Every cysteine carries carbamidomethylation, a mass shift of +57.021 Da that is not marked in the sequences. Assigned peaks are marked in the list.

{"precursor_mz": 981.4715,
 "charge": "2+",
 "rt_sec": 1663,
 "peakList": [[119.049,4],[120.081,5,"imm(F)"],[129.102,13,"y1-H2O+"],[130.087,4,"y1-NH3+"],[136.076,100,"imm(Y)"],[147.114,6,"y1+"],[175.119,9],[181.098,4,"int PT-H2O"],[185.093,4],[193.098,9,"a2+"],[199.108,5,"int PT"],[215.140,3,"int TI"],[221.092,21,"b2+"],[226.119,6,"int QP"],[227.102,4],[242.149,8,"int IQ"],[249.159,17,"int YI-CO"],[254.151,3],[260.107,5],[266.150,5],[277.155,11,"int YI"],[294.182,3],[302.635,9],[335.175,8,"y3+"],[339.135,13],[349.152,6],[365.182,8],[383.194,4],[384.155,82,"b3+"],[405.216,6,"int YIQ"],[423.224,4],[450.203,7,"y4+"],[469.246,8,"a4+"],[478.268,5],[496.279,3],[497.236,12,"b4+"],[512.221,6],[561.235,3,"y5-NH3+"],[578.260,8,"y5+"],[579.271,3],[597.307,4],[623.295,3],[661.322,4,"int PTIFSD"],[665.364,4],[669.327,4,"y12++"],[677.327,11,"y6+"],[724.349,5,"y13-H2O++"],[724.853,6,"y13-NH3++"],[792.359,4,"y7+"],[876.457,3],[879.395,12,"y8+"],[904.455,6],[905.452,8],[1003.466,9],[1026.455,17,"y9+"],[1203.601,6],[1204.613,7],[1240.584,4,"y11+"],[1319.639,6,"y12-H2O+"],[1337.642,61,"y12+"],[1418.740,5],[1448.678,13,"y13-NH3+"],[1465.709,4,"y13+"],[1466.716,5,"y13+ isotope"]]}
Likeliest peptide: GYYIQPTIFSDVQDGMK (prob. 99%)
Monoisotopic mass: 1960.9241 Da
Precursor error: +2.2 ppm
Backbone bonds with an ion: 13 of 16
Source protein: Aldehyde dehydrogenase domain-containing protein (LOC100833155, I1GZ41)
Measured neutral mass: 1960.928 Da

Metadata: The material is from Brachypodium distachyon. Conditions of this sample: material: leaf; health: healthy; extract: co-immunoprecipitation eluate, in-gel trypsin digest. Proteolytic enzyme: trypsin. Measured on Q Exactive HF (HCD).